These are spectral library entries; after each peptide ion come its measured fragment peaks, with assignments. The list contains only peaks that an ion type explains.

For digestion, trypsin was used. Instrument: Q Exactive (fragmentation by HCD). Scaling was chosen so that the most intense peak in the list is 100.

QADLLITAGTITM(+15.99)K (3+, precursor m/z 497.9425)
```
129.102  100 y1-18
130.086  29 y1-17
147.112  37 y1
315.130  43 b3
395.193  55 y3
410.203  28 b4-18
411.187  27 b4-17
428.210  40 b4
523.287  27 b5-18
524.275  24 b5-17
541.301  54 b5
602.351  69 y6-64
648.335  24 y6-18
666.349  68 y6
673.385  23 y13-18^2
719.373  25 y7-18
737.393  36 y7
```
Posterior probability: 0.90
Could also be: QADLIITAGTITM(+15.99)K (confidence 0.10)